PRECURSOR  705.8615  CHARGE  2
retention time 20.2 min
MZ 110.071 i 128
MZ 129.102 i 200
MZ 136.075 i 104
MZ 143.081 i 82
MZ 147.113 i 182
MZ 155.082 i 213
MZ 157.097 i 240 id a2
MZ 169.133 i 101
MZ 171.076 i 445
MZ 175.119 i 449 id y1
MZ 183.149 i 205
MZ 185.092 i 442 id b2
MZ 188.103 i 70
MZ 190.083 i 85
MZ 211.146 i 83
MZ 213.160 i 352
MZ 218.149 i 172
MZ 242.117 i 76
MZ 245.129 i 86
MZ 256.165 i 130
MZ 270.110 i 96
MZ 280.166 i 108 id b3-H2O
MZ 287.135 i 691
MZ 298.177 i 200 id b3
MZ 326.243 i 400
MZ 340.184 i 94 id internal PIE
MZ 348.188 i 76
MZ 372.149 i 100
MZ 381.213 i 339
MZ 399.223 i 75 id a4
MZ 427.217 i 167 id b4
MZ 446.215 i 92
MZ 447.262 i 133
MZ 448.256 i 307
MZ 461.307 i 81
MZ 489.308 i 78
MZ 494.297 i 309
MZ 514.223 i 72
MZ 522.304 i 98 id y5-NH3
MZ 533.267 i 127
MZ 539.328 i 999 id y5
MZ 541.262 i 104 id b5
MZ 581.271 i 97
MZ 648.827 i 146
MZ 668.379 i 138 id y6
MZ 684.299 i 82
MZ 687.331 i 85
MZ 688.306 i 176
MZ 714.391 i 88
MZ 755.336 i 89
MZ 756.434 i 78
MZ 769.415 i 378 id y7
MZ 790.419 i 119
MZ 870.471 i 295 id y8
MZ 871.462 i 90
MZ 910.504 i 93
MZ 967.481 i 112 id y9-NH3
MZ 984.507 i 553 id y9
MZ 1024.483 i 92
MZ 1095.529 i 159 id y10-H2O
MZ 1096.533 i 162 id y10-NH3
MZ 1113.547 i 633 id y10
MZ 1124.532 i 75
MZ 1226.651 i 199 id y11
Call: SPIENTTEPPAVR (99%)
Modified residues: none | Elemental formula: C60H99N17O22 | Theoretical neutral mass: 1409.7151 Da | Precursor mass error: -4.7 ppm | Intensity explained: 45% | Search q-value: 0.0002 | Source protein: SEC24 homolog C, COPII coat complex component (SEC24C, E1BIU0) | Residues: 980-992 | Taxon: Bos taurus

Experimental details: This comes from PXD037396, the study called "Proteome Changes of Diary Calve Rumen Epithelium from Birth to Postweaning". Origin (species): Bos taurus. Recorded for this sample: strain: Holstein; material: rumen epithelium. Protein digestion was performed with trypsin. Instrument: Q Exactive HF, HCD.